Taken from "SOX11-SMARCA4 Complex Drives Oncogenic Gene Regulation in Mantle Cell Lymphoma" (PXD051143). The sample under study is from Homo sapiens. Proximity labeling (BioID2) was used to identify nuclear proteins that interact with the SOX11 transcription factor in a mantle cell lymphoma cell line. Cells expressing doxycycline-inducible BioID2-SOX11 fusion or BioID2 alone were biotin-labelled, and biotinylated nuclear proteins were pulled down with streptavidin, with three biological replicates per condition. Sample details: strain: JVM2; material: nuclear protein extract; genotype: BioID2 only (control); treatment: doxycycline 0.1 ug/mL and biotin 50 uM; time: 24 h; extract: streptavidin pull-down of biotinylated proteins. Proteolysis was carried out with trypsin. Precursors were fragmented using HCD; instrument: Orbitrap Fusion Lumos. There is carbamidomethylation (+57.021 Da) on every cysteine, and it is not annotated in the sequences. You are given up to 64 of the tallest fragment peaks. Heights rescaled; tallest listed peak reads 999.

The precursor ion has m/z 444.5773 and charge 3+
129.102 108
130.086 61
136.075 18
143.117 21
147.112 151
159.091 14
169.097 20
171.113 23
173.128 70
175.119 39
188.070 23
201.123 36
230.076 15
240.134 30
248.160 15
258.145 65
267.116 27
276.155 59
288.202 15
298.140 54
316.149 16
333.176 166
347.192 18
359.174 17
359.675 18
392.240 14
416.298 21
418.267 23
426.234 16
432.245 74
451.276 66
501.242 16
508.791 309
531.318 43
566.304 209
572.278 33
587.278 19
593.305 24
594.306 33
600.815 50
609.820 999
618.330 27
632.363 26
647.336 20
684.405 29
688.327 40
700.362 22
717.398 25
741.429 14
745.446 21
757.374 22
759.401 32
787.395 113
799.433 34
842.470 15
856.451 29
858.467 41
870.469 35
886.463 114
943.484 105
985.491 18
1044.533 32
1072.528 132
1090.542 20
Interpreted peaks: 147.11 = y1; 276.16 = y2; 333.18 = y3; 432.25 = y4; 531.32 = y5; 632.36 = y6; 745.45 = y7; 451.28 = y8++; 508.79 = y9++; 566.30 = y10++; 609.82 = y11++; 201.12 = b2; 316.15 = b3; 587.28 = b5; 700.36 = b6; 593.31 = b11++; 129.10 = y1-H2O; 130.09 = y1-NH3; 258.15 = y2-H2O; 600.82 = y11-H2O++; 298.14 = b3-H2O; 173.13 = a2
Peptide: ISDDRLTVVGEK, probability 99%
Modified residues: none | Formula: C56H98N16O21 | Theoretical neutral mass: 1330.7092 Da | Mass error: +0.6 ppm | Matched intensity: 66% | Backbone bonds with an ion: 11 of 11 | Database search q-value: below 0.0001 | Protein: Set1/Ash2 histone methyltransferase complex subunit ASH2 (ASH2L, Q9UBL3) | Observed mass: 1330.710 Da | Stretches of unproven order: none